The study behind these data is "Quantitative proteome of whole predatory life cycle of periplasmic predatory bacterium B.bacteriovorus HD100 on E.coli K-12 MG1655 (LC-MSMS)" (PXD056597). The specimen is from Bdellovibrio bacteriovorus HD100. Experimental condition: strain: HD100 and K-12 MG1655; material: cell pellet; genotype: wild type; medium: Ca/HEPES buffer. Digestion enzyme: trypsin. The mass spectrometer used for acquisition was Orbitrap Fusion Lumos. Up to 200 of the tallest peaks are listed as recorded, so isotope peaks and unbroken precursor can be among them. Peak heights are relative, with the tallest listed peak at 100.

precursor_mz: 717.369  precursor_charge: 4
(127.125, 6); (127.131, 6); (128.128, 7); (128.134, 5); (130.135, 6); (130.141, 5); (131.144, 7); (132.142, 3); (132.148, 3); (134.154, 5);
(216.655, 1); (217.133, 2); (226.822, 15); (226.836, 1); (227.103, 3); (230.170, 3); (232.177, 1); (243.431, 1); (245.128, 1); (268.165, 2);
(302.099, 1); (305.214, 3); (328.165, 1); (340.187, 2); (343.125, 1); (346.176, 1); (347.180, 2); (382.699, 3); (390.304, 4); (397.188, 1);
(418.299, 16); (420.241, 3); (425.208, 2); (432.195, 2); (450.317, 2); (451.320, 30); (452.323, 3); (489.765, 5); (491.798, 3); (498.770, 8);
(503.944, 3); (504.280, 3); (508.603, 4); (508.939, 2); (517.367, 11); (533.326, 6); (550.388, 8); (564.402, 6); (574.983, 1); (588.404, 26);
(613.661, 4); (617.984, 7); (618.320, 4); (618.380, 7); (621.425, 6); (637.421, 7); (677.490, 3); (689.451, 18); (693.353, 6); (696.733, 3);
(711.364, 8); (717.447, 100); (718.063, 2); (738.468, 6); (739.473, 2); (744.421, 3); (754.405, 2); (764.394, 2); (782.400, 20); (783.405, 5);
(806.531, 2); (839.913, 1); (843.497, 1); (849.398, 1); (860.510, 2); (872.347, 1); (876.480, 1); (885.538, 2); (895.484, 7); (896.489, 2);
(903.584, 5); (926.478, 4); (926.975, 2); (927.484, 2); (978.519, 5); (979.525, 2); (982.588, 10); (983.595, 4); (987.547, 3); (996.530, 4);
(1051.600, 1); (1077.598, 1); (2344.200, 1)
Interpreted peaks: 127.13 -> reporter ion, 127.13 -> reporter ion, 128.13 -> reporter ion, 128.13 -> reporter ion, 130.14 -> reporter ion, 130.14 -> reporter ion, 131.14 -> reporter ion, 132.14 -> reporter ion, 132.15 -> reporter ion, 134.15 -> reporter ion, 302.10 -> internal DGE, 305.21 -> cleaved tag, 328.17 -> internal TPF-H2O, 346.18 -> internal TPF, 420.24 -> b1, 451.32 -> y1, 452.32 -> y1 13C, 491.80 -> y6++, 550.39 -> y2, 637.42 -> y3, 693.35 -> b4-H2O, 711.36 -> b4, 738.47 -> y4, 739.47 -> y4 13C, 754.41 -> a5, 764.39 -> b5-H2O, 782.40 -> b5, 783.41 -> b5 13C, 885.54 -> y5, 895.48 -> b6, 896.49 -> b6 13C, 978.52 -> b7-H2O, 979.53 -> b7-H2O 13C, 982.59 -> y6, 983.60 -> y6 13C, 996.53 -> b7, 1077.60 -> b8-H2O
Best match: [TMTpro]-DFGSAITVGSDGEENTPFTSVK[TMTpro] 0.99
Formula: C113[13C]14H198N26[15N]4O44 | Calculated monoisotopic mass: 2865.4529 Da | Matched intensity: 38% | Bond coverage: 11 of 21 | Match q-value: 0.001 | From protein: Uncharacterized protein (Bd1448, Q6MN17) | Residues: 635-656 | Taxon: Bdellovibrio bacteriovorus | Residues the ladder does not order: F2-S4, V8-T16